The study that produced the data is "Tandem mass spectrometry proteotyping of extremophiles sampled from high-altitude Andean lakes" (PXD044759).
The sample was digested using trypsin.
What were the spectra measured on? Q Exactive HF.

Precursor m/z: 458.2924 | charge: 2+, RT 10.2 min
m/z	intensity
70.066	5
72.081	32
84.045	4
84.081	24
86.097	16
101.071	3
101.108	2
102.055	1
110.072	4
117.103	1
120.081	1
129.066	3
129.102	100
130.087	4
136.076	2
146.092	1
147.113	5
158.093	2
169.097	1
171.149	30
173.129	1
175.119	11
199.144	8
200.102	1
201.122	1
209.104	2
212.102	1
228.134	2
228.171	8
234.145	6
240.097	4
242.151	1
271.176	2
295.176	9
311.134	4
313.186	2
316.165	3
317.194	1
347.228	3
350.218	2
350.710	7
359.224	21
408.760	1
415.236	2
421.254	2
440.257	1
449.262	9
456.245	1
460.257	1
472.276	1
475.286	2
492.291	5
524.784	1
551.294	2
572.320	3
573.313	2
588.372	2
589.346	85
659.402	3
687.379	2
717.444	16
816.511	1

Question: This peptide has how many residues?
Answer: Residue count: 8.

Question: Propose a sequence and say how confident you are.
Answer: VVKPAFVR
Estimated confidence: near certain
Competing matches: none

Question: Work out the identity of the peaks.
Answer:
  175.119 y1
  421.254 y3
  492.291 y4
  589.346 y5
  295.176 y5^2
  717.444 y6
  359.224 y6^2
  816.511 y7
  408.760 y7^2
  199.144 b2
  158.093 y1-NH3
  572.320 y5-NH3
  350.710 y6-NH3^2
  313.186 b6-NH3^2
  171.149 a2
  169.097 int. PA
  228.171 int. VK
  316.165 int. PAF
  415.236 int. PAFV
  70.066 immonium P
  72.081 immonium V
  84.081 immonium K-NH3
  101.108 immonium K
  120.081 immonium F

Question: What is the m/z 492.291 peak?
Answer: It is y4 at m/z 492.291: the last 4 residues (AFVR), charge 1+.

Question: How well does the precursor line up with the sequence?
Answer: The calculated m/z is 458.2924, so the error is +0.1 ppm.

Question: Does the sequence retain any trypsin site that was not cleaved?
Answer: None present.